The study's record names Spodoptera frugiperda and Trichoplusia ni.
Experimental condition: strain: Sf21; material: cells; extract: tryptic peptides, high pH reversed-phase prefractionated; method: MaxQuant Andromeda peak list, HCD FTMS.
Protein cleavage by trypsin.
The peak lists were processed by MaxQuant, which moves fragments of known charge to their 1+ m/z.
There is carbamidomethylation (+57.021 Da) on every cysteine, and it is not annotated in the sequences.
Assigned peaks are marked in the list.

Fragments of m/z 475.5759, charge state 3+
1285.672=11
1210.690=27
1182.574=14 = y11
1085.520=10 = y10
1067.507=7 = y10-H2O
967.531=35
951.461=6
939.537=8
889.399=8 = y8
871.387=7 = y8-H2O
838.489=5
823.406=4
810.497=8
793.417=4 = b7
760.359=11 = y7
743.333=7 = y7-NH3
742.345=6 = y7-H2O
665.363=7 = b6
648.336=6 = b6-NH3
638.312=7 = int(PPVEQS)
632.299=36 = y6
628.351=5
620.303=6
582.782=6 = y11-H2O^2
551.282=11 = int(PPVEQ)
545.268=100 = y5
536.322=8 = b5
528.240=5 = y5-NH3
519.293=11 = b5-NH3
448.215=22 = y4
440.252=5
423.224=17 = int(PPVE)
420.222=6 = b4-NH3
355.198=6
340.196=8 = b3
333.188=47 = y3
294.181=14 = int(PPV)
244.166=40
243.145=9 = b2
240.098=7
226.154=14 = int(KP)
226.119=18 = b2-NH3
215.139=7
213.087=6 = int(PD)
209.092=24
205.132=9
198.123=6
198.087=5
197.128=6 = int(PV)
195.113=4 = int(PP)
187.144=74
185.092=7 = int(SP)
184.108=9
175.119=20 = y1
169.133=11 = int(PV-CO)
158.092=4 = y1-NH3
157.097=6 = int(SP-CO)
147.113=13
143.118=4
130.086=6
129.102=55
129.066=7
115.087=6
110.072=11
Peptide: NKPPVEQSPDSAR (prob. 99%)
Mods: none
Elemental formula: C59H97N19O22
Theoretical neutral mass: 1423.7056 Da
Error: +0.2 ppm
Backbone bonds with an ion: 9 of 12
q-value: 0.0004